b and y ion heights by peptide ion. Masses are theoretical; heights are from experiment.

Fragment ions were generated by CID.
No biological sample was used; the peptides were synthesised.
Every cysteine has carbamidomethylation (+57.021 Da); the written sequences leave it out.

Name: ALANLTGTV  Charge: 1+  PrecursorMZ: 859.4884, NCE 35
370.208/8 "b4",377.203/4 "y4"
483.293/52 "b5",490.287/13 "y5"
584.340/44 "b6",604.330/17 "y6"
641.362/17 "b7",675.367/16 "y7"
742.409/100 "b8",788.451/3 "y8"

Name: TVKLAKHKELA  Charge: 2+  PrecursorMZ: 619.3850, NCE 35
329.218/2 "b3",398.737/2 "y7++"
442.302/12 "b4",453.798/8 "b8++"
460.277/7 "y4",513.340/10 "b5"
518.319/19 "b9++",519.327/44 "y9++"
568.861/4 "y10++",574.861/100 "b10++"
597.336/33 "y5",641.434/6 "b6"
725.430/8 "y6",778.493/2 "b7"
796.468/16 "y7",906.588/5 "b8"
909.552/15 "y8",1035.631/1 "b9"
1037.647/6 "y9"

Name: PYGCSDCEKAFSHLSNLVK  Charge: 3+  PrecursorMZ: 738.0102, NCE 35
246.181/3 "y2",261.123/6 "b2"
318.145/2 "b3",359.265/2 "y3"
405.745/5 "y7++",449.261/3 "y8++"
473.308/2 "y4",478.175/5 "b4"
522.795/3 "y9++",549.205/5 "b9++"
558.314/6 "y10++",560.340/14 "y5"
565.208/3 "b5",584.724/3 "b10++"
622.362/2 "y11++",658.258/8 "b11++"
673.424/13 "y6",680.234/11 "b6"
686.883/7 "y12++",701.774/20 "b12++"
766.898/13 "y13++",770.303/5 "b13++"
810.483/8 "y7",824.412/5 "y14++"
826.845/15 "b14++",840.265/5 "b7"
867.928/18 "y15++",870.361/5 "b15++"
897.515/15 "y8",927.383/16 "b16++"
947.943/14 "y16++",969.308/10 "b8"
976.454/100 "y17++",983.925/20 "b17++"
1033.459/28 "b18++",1044.584/9 "y9"
1057.985/12 "y18++",1097.403/3 "b9"
1115.621/6 "y10",1168.440/2 "b10"
1243.716/2 "y11",1315.508/2 "b11"

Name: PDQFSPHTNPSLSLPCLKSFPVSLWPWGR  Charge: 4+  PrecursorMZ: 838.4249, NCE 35
258.140/2 "y4++",341.146/5 "b3"
351.180/1 "y5++",405.182/2 "b7++"
407.722/1 "y6++",418.220/2 "y3"
455.706/2 "b8++",488.214/4 "b4"
500.772/3 "y8++",512.728/6 "b9++"
515.273/41 "y4",524.961/1 "y13+++"
549.298/9 "y9++",561.254/3 "b10++"
575.246/5 "b5",578.305/2 "y14+++"
604.770/8 "b11++",610.656/8 "y15+++"
622.832/2 "y10++",648.350/4 "y16+++"
661.312/9 "b12++",666.348/3 "y11++"
672.299/4 "b6",674.003/4 "b18+++"
677.361/5 "y17+++",701.352/26 "y5"
703.014/11 "b19+++",704.828/11 "b13++"
715.056/5 "y18+++",730.396/9 "y12++"
744.066/8 "y19+++",752.037/32 "b20+++"
761.370/22 "b14++",776.417/17 "y20+++"
784.388/9 "b21+++",786.938/13 "y13++"
809.358/6 "b7",814.436/13 "y6"
817.411/17 "b22+++",846.421/3 "b23+++"
848.114/3 "y22+++",866.953/7 "y14++"
884.116/4 "b24+++",889.912/6 "b16++"
893.800/9 "y23+++",901.468/28 "y7"
910.405/7 "b8",915.480/100 "y15++"
926.151/18 "y24+++",946.454/18 "b17++"
955.162/16 "y25+++",972.022/6 "y16++"
978.493/5 "b26+++",1000.536/8 "y8"
1004.185/22 "y26+++",1010.501/11 "b18++"
1015.538/33 "y17++",1024.448/11 "b9"
1054.017/6 "b19++",1059.527/7 "b28+++"
1072.080/9 "y18++",1085.213/21 "y28+++"
1097.589/22 "y9",1115.596/6 "y19++"
1121.501/4 "b10",1127.552/25 "b20++"
1164.122/27 "y20++",1176.078/3 "b21++"
1208.533/6 "b11",1221.144/3 "y21++"
1225.612/6 "b22++",1244.657/2 "y10"
1269.128/2 "b23++",1271.667/3 "y22++"
1321.617/2 "b12",1325.670/14 "b24++"
1331.690/3 "y11",1340.197/1 "y23++"
1418.710/2 "b25++",1459.784/1 "y12"
1521.733/3 "b14"

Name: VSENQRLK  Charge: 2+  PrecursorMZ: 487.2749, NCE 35
147.113/2 "y1",187.108/5 "b2"
260.197/3 "y2",329.703/10 "y5++"
357.680/2 "b6++",394.225/30 "y6++"
414.222/2 "b7++",416.298/8 "y3"
430.193/7 "b4",437.741/100 "y7++"
544.357/8 "y4",558.252/2 "b5"
658.399/25 "y5",714.353/7 "b6"
787.442/15 "y6",827.437/14 "b7"
874.474/8 "y7"

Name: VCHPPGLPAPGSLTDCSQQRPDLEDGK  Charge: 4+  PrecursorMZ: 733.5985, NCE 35
381.192/5 "b7++",387.187/2 "y7++"
397.165/4 "b3",429.718/9 "b8++"
448.204/4 "y4",465.237/33 "y8++"
494.218/5 "b4",513.763/9 "b10++"
529.267/5 "y9++",542.274/5 "b11++"
561.288/4 "y5",585.790/5 "b12++"
587.941/5 "y15+++",591.271/2 "b5"
616.951/4 "y16+++",636.813/5 "y11++"
642.332/21 "b13++",648.292/5 "b6"
668.309/63 "y18+++",676.315/14 "y6"
691.988/5 "y19+++",692.856/11 "b14++"
716.828/19 "y12++",720.342/11 "b20+++"
724.339/100 "y20+++",750.369/2 "b15++"
761.376/39 "b7",762.034/21 "y21+++"
773.368/4 "y7",774.341/16 "y13++"
791.035/2 "b22+++",813.392/4 "y23+++"
824.865/25 "y14++",828.730/4 "b23+++"
830.385/7 "b16++",845.743/9 "y24+++"
858.429/5 "b8",873.901/4 "b17++"
881.407/14 "y15++",891.429/9 "y25+++"
910.087/4 "b25+++",924.923/9 "y16++"
929.469/58 "y8",937.930/2 "b18++"
944.773/5 "y26+++",953.434/16 "y17++"
1001.959/93 "y18++",1037.479/12 "y19++"
1080.010/2 "b20++",1086.005/12 "y20++"